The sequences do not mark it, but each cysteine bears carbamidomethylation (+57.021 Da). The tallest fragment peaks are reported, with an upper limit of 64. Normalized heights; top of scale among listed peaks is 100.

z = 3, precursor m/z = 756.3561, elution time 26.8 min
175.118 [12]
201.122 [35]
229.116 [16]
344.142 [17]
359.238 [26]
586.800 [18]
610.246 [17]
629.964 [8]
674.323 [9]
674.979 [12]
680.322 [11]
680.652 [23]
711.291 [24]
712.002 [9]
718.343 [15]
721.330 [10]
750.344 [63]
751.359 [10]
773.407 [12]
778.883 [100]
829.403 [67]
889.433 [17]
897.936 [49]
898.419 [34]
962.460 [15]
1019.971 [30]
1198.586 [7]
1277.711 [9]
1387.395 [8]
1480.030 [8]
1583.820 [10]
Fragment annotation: y1 +R = 175.118; y3 +LA = 359.238; y7 = 773.407; y10 2+ +RQD = 586.800; y14 2+ = 778.883; y15 2+ +T = 829.403; y16 2+ +H = 897.936; y17 2+ +E = 962.460; y18 2+ +D = 1019.971; b2 +DI = 229.116; b3 +D = 344.142; b5 +EH = 610.246; b6 +T = 711.291; y16-NH3 2+ = 889.433; a2 = 201.122; prec-H2O 3+ = 750.344
Best match: DIDEHTPATDRQDEIGDLAR
Estimated confidence: 90%
Mass error: +0.1 ppm
Intensity explained: 74%
Bond coverage: 9 of 19
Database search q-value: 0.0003
Observed mass: 2266.046 Da

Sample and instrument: The peptides come from proteins digested with trypsin. Spectra from Orbitrap Exploris 480, fragmentation method HCD.